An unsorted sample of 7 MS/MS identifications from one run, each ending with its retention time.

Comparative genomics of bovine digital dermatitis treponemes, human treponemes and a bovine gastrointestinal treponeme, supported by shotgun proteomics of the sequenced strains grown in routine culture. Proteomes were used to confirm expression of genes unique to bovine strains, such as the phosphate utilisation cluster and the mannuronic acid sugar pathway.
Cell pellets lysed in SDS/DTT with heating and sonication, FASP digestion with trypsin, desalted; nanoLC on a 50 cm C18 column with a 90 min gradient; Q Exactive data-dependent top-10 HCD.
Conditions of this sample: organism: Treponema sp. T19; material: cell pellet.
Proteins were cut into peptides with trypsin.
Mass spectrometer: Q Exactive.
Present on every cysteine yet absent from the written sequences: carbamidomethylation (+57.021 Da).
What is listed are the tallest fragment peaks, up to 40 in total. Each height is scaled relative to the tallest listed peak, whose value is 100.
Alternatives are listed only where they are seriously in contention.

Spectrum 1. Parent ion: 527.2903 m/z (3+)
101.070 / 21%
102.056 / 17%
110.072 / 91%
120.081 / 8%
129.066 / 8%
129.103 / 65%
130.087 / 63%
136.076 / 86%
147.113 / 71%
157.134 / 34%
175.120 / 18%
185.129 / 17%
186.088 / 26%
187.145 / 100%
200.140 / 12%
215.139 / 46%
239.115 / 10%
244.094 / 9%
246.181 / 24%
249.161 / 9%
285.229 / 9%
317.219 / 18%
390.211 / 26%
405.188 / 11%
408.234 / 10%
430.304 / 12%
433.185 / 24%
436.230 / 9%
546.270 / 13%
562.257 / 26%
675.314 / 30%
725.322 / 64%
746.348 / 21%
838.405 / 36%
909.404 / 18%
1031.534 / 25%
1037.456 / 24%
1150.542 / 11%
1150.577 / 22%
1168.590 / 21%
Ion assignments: 147.113 = y1 +K, 246.181 = y2 +V, 317.219 = y3 +A, 430.304 = y4 +L, 1031.534 = y9, 1168.590 = y10 +H, 185.129 = b2 +IA, 390.211 = b7²⁺, 1150.542 = b10 +NEQ, 129.103 = y1-H2O, 130.087 = y1-NH3, 1150.577 = y10-H2O, 157.134 = a2, 436.230 = internal ANLH, 101.070 = imm. Q, 102.056 = imm. E, 110.072 = imm. H
Suggested sequence: IANLHTENEQLAVK, 99%
Retention time: 32.8 min

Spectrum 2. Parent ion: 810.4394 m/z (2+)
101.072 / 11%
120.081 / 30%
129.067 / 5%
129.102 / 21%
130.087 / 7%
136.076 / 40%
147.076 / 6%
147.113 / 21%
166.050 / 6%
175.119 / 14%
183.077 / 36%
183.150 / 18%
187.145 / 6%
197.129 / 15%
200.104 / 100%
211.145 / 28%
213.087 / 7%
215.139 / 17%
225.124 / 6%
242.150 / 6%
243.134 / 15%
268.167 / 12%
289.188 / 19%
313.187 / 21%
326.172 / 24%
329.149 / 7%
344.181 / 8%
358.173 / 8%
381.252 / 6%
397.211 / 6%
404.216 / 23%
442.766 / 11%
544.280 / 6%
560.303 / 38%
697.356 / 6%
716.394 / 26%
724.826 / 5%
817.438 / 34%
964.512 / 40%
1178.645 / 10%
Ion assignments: 147.113 = y1 +K, 289.188 = y3 +AA, 404.216 = y4 +D, 560.303 = y6 +GV, 716.394 = y8 +GV, 817.438 = y9 +T, 964.512 = y10 +F, 1178.645 = y12 +TI, 200.104 = b2 +AQ, 313.187 = b3 +L, 129.102 = y1-H2O, 130.087 = y1-NH3, 183.077 = b2-NH3, 187.145 = internal TI-CO, 197.129 = internal TI-H2O, 215.139 = internal TI, 225.124 = internal LE-H2O, 242.150 = internal QL, 243.134 = internal LE, 326.172 = internal LET-H2O, 344.181 = internal LET, 101.072 = imm. Q, 120.081 = imm. F
Suggested sequence: AQLETIFTGVGVDAAK, 99%
Retention time: 67.4 min

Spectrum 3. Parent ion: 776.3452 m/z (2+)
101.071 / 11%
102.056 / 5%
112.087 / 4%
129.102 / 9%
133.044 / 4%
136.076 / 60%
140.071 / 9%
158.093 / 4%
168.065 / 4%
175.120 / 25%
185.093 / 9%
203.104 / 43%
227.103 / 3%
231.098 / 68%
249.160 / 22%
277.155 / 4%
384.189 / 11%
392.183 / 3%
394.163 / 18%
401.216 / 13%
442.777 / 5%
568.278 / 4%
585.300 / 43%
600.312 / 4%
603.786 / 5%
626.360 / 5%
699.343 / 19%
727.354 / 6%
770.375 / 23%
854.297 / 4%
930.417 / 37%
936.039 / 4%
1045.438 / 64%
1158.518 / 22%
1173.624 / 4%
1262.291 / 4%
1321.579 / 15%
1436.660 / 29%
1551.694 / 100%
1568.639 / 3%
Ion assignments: 175.120 = y1 +R, 401.216 = y3 +PE, 585.300 = y5 +PS, 699.343 = y6 +N, 770.375 = y7 +A, 930.417 = y8 +C, 1045.438 = y9 +D, 1158.518 = y10 +L, 1321.579 = y11 +Y, 231.098 = b2 +TE, 394.163 = b3 +Y, 158.093 = y1-NH3, 384.189 = y3-NH3, 568.278 = y5-NH3, 203.104 = a2, 185.093 = internal PS, 227.103 = internal PE, 249.160 = internal YL-CO, 277.155 = internal YL, 392.183 = internal YLD, 102.056 = imm. E, 112.087 = imm. R-NH3, 133.044 = imm. C(cam), 136.076 = imm. Y
Suggested sequence: TEYLDCANPSPER, 99%
Retention time: 35.8 min

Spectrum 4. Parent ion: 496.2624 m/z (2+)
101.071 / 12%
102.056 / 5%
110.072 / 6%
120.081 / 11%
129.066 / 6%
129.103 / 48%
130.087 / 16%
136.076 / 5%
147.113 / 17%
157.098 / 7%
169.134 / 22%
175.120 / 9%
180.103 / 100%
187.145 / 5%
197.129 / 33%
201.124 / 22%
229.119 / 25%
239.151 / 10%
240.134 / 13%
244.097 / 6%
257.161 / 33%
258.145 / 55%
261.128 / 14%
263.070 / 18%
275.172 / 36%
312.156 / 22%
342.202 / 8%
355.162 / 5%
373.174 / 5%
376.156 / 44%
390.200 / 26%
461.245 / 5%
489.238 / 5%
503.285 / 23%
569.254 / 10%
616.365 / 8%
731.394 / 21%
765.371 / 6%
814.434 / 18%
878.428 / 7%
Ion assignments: 147.113 = y1 +K, 275.172 = y2 +Q, 390.200 = y3 +D, 503.285 = y4 +L, 616.365 = y5 +I, 731.394 = y6 +D, 878.428 = y7 +M[Oxidation], 261.128 = b2 +LM[Oxidation], 376.156 = b3 +D, 489.238 = b4 +I, 129.103 = y1-H2O, 130.087 = y1-NH3, 257.161 = y2-H2O, 258.145 = y2-NH3, 373.174 = y3-NH3, 814.434 = y7-CH4SO, 197.129 = b2-CH4SO, 312.156 = b3-CH4SO, 461.245 = a4, 342.202 = internal DIL, 101.071 = imm. Q
Suggested sequence: LM[Oxidation]DILDQK, 99%
Retention time: 38.9 min

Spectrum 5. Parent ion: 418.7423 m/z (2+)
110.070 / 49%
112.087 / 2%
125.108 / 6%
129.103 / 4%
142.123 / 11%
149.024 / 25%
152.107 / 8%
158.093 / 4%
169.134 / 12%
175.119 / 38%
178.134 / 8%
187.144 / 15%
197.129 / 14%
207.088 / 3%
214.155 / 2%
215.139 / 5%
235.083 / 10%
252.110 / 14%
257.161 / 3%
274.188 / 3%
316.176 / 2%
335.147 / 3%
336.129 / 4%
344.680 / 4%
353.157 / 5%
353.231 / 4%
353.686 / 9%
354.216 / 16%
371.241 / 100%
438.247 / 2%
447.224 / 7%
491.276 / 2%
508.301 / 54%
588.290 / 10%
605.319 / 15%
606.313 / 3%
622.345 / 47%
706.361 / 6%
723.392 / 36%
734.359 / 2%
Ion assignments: 175.119 = y1 +R, 622.345 = y5, 723.392 = y6 +T, 215.139 = b2 +LT, 371.241 = b3 +R, 158.093 = y1-NH3, 605.319 = y5-NH3, 706.361 = y6-NH3, 353.686 = y6-NH3²⁺, 197.129 = b2-H2O, 353.231 = b3-H2O, 354.216 = b3-NH3, 187.144 = a2, 112.087 = imm. R-NH3
Suggested sequence: LTRGYAR, 90%
Retention time: 14.2 min

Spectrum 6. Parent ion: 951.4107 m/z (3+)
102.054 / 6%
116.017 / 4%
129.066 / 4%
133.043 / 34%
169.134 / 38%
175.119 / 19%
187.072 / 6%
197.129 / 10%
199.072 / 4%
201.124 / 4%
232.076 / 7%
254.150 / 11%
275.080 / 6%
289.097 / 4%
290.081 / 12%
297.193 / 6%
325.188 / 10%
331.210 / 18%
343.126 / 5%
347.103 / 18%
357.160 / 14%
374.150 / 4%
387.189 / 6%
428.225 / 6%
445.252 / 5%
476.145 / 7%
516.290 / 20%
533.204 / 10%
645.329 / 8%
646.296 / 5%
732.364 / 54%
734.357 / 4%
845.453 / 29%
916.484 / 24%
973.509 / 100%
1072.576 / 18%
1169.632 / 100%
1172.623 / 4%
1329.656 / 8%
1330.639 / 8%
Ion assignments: 175.119 = y1 +R, 331.210 = y3 +GV, 445.252 = y4 +N, 516.290 = y5 +A, 645.329 = y6 +E, 732.364 = y7 +S, 845.453 = y8 +I, 916.484 = y9 +A, 973.509 = y10 +G, 1072.576 = y11 +V, 1169.632 = y12 +P, 1329.656 = y13 +C, 201.124 = b2 +IS, 387.189 = b4 +DA, 428.225 = y4-NH3, 129.066 = internal GA, 169.134 = internal PV-CO, 187.072 = internal DA, 197.129 = internal PV, 232.076 = internal AC, 254.150 = internal PVG, 275.080 = internal NC, 289.097 = internal CGA, 290.081 = internal CE, 325.188 = internal PVGA, 347.103 = internal DAC, 357.160 = internal CPV, 374.150 = internal CVN, 476.145 = internal CEGE, 102.054 = imm. E, 133.043 = imm. C(cam)
Suggested sequence: ISDACVNCGACEGECPVGAISEANGVR, 99%
Retention time: 47.7 min

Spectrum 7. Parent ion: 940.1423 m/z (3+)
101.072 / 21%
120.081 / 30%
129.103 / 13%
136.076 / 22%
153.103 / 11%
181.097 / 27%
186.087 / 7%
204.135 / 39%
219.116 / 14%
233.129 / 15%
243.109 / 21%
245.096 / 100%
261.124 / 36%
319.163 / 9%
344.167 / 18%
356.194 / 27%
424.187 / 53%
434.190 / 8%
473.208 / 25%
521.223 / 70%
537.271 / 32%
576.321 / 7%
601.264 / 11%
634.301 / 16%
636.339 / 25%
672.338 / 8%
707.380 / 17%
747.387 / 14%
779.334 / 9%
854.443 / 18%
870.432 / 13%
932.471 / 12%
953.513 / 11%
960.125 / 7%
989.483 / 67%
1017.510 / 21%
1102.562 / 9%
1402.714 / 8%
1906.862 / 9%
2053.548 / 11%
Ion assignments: 204.135 = y2 +GK, 319.163 = y3 +D, 434.190 = y4 +D, 521.223 = y5 +S, 634.301 = y6 +I, 747.387 = y7 +L, 932.471 = y9 +GQ, 989.483 = y10 +G, 1102.562 = y11 +L, 261.124 = b2 +YP, 424.187 = b3 +Y, 870.432 = b7, 1017.510 = b8 +F, 129.103 = y1-H2O, 243.109 = b2-H2O, 233.129 = a2, 186.087 = internal GQ, 219.116 = internal AF, 245.096 = internal PM[Oxidation], 344.167 = internal VPM[Oxidation], 356.194 = internal QLGG, 473.208 = internal PM[Oxidation]VE, 537.271 = internal PYYL, 601.264 = internal PM[Oxidation]VEQ, 636.339 = internal PYYLV, 707.380 = internal PYYLVA, 101.072 = imm. Q, 120.081 = imm. F, 136.076 = imm. Y
Suggested sequence: YPYYLVAFVPM[Oxidation]VEQLGGQLISDDGK, 98%
Retention time: 96.3 min